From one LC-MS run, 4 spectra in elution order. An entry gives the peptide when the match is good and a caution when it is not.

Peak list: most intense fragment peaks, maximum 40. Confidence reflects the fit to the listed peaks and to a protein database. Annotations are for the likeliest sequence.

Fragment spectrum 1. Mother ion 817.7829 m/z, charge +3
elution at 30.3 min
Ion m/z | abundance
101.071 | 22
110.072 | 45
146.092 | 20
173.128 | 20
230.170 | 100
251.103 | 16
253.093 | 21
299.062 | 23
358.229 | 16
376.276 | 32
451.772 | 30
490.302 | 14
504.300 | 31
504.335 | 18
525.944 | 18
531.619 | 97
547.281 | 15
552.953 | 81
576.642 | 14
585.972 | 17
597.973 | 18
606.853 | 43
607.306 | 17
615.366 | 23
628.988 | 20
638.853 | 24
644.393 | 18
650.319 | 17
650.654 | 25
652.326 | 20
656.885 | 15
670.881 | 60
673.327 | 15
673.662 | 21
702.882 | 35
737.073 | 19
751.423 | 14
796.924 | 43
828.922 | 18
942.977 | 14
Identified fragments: 376.28: y1 +K[TMT6plex] | 504.34: y2 +Q | 644.39: y4 +AS[Dehydrated] | 358.23: b1 +[TMT6plex]-Q | 504.30: b4^2 +K[TMT6plex]YE | 101.07: Imm-Q | 230.17: tag ion
Top hit: [TMT6plex]-QK[TMT6plex]YEETQAELEAS[Dehydrated]QK[TMT6plex]
ID confidence: doubtful, 35%
Measured neutral mass: 2450.327 Da

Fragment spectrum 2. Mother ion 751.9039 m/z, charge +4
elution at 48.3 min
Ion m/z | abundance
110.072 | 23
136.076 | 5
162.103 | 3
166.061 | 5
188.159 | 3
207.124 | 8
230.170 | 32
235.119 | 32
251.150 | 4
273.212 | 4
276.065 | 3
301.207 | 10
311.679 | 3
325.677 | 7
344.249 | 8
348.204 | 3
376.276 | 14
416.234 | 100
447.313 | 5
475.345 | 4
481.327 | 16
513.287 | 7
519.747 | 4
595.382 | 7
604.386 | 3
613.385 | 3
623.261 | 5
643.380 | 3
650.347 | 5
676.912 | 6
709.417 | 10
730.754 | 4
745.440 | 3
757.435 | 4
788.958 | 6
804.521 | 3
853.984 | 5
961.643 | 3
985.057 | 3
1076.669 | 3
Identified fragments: 376.28: y1 +K[TMT6plex] | 475.35: y2 +V | 604.39: y3 +E | 961.64: y4 +K[TMT6plex] | 481.33: y4^2 | 1076.67: y5 +D | 595.38: y6^2 +L | 676.91: y7^2 +Y | 745.44: y8^2 +H | 788.96: y9^2 +S | 301.21: b1 +[TMT6plex]-A | 416.23: b2 +D | 513.29: b3 +P | 650.35: b4 +H | 325.68: b4^2 | 519.75: b7^2 +LC[Carbamidomethyl]D | 273.21: a1 | 207.12: int(PH-28) | 235.12: int(PH) | 251.15: int(HL) | 276.07: int(C[Carbamidomethyl]D) | 348.20: int(PHL) | 623.26: int(PHLC[Carbamidomethyl]D) | 110.07: Imm-H | 136.08: Imm-Y | 230.17: tag ion
Top hit: [TMT6plex]-ADPHLC[Carbamidomethyl]DFLESHYLDK[TMT6plex]EVK[TMT6plex] with an M+1 precursor
ID confidence: confident, 99%
Calculated mass: 3002.5780 Da; Measured neutral mass: 3003.586 Da (M+1 peak)

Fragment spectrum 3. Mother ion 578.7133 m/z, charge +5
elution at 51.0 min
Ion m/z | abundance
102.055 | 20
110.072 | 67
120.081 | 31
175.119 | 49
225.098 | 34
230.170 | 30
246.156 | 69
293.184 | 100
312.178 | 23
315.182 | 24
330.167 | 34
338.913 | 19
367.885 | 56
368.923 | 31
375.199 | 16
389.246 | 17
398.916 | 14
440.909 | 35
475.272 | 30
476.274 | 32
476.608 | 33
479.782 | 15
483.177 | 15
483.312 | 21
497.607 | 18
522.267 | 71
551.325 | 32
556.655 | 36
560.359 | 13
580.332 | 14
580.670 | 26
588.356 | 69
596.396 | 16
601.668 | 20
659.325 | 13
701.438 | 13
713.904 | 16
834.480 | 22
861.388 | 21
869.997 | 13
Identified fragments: 175.12: y1 +R | 246.16: y2 +A | 375.20: y3 +E | 522.27: y4 +F | 659.33: y5 +H | 330.17: y5^2 | 861.39: y7 +DS | 315.18: b3^2 +[TMT6plex]-RQN[Deamidated] | 551.33: b5^2 +K[TMT6plex]D | 367.89: b5^3 | 497.61: b8^3 +LM[Oxidation]E | 601.67: b11^3 +LQA | 225.10: int(SH) | 102.06: Imm-E | 110.07: Imm-H | 120.08: Imm-F | 230.17: tag ion
Top hit: [TMT6plex]-RQN[Deamidated]K[TMT6plex]DLM[Oxidation]ELQALIDSHFEAR
ID confidence: leaning, 65%
Other possibilities: [TMT6plex]-R[Deamidated]QNK[TMT6plex]DLM[Oxidation]ELQALIDSHFEAR - doubtful, 20%; [TMT6plex]-RQ[Deamidated]NK[TMT6plex]DLM[Oxidation]ELQALIDSHFEAR - doubtful, 10%
The fragments leave the site open.
Protein match: Troponin T, fast skeletal muscle (Tnnt3, Q9QZ47); Location: 77-96; Measured neutral mass: 2888.530 Da

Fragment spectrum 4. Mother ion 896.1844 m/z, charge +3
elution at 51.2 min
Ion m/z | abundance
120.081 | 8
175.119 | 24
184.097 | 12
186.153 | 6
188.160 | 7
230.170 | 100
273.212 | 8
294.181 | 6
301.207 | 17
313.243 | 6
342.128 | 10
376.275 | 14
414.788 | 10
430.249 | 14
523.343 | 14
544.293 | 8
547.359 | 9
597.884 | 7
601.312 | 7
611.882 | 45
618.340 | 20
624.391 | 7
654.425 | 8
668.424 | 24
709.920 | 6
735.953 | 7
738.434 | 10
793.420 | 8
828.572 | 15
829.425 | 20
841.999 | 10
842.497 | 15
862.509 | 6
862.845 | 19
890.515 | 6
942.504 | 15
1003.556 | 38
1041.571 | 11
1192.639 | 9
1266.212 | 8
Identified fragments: 175.12: y1 +R | 793.42: y6 | 1003.56: y8 +PI | 301.21: b1 +[TMT6plex]-A | 430.25: b2 +E | 544.29: b3 +N | 601.31: b4 +G | 829.43: b5 +K[Succinyl] | 942.50: b6 +L | 1041.57: b7 +V | 842.00: b11^2 | 890.52: b12^2 +P | 273.21: a1 | 120.08: Imm-F | 230.17: tag ion | 842.50: b11^2 iso1
Top hit: [TMT6plex]-AENGK[Succinyl]LVINGK[TMT6plex]PITIFQER with an M+1 precursor
ID confidence: fairly confident, 90%
Calculated mass: 2684.5267 Da; Measured neutral mass: 2685.531 Da (M+1 peak)

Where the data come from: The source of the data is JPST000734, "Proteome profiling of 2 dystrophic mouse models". The analysed material came from Mus musculus. The sample: strain: C57BL/6 background; material: tibialis anterior muscle; health: mixed: healthy and Duchenne muscular dystrophy models; multiplexed genotypes: wild type, mdx, mdx52 (3 mice each); fraction: IEF fraction 69. Proteolysis was carried out with trypsin. Setup: Q Exactive, HCD.